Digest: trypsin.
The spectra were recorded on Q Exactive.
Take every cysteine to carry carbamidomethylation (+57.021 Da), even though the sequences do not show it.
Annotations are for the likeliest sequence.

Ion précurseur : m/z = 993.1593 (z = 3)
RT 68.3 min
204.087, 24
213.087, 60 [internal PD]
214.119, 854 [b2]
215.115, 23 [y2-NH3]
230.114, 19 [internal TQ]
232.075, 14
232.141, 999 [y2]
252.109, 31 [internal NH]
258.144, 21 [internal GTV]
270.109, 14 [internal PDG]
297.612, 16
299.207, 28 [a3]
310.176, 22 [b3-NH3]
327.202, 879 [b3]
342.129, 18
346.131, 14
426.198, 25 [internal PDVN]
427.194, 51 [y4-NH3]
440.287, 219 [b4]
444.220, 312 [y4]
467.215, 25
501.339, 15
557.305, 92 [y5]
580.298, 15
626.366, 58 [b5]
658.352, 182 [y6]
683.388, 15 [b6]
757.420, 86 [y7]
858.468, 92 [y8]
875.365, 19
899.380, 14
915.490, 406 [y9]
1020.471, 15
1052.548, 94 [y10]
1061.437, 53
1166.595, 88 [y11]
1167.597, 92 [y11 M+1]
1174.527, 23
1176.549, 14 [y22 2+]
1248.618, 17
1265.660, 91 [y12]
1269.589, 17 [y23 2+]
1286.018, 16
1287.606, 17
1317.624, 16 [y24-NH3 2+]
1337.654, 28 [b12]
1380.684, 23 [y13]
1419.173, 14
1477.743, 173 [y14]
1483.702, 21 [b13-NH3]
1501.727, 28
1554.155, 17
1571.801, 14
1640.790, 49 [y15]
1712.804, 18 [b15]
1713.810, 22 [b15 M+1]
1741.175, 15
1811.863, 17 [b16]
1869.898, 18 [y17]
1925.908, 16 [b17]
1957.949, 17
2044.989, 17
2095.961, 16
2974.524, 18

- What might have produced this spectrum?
  1. NVIIWGNHSSTQYPDVNHGTVTLPDGR (confidence 99%)

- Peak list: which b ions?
  b2, b3, b4, b5, b6, b12, b15, b16 and b17.

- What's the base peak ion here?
  The ion observed at m/z 232.141 is y2. It represents the last 2 residues (GR), charge 1+.